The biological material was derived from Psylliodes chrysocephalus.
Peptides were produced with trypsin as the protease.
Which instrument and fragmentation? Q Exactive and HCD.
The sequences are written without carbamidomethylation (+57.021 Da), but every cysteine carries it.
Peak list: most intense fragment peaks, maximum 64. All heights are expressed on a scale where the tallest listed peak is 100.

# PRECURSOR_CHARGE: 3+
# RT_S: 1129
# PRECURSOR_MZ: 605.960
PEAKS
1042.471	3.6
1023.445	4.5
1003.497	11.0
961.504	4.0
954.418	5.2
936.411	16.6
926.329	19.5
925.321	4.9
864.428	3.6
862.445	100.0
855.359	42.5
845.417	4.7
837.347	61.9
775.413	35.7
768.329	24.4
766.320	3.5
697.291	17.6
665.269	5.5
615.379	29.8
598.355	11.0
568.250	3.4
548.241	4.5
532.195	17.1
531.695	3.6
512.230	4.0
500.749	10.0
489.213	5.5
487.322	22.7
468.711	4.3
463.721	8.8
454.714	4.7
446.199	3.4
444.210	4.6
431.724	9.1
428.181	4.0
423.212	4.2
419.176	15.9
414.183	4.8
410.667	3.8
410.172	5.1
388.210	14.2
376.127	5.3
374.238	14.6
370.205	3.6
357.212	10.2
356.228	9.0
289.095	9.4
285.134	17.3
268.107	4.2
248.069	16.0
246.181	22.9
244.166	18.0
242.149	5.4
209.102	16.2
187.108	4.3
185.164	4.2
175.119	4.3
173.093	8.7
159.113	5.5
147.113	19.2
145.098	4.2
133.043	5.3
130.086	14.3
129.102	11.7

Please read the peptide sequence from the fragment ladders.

Precursor at m/z 605.960 and 3+, hence neutral mass 1814.858 Da.

We read the y series from the C-terminus, starting from water plus a proton (19.018):
y1 147.113: +128.095 = K
y2 246.181: +99.068 = V
y3 374.238: +128.057 = Q
y4 487.322: +113.084 = L/I
y5 615.379: +128.057 = Q
y6 775.413: +160.034 = C(+57.02)
y7 862.445: +87.032 = S
y8 961.504: +99.059 = V
Intact peptide (MH+) less the final y ion: 854.36 = a gap, left open

b ions: N-terminus first, starting mass one proton (1.007):
b2 173.093: +172.086 = maybe A + T; order not shown
b 568.250: +395.157 = a gap, left open
b 697.291: +129.041 = E
b 768.329: +71.038 = A
b 855.359: +87.030 = S
b 954.418: +99.059 = V

Partial sequence: (172.086 Da)(395.157 Da)EASVSCQLQVK. L stands for leucine or isoleucine, which have the same mass.

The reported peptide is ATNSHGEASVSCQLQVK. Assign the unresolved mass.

Gap 172.086 -> AT (172.085)
Gap 395.157 -> NSHG (395.155)
Its calculated mass is 1814.858 Da, and the precursor gives 1814.858.

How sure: 0.99
Peak identities:
129.10 y1-H2O
130.09 y1-NH3
133.04 imm C(cam)
145.10 a2
147.11 y1
159.11 int. SV-CO
173.09 b2
187.11 int. SV
242.15 int. QL
244.17 y4^2
246.18 y2
248.07 int. SC
289.10 int. CQ
356.23 y3-H2O
357.21 y3-NH3
370.21 int. QLQ
374.24 y3
376.13 int. SCQ
388.21 y6^2
419.18 b9-H2O^2
423.21 y7-NH3^2
428.18 b9^2
431.72 y7^2
468.71 b10-H2O^2
487.32 y4
489.21 int. SCQL
512.23 b11-H2O^2
568.25 b6
598.36 y5-NH3
615.38 y5
665.27 b13^2
697.29 b7
768.33 b8
775.41 y6
837.35 b9-H2O
845.42 y7-NH3
855.36 b9
862.45 y7
936.41 b10-H2O
954.42 b10
961.50 y8
1023.45 b11-H2O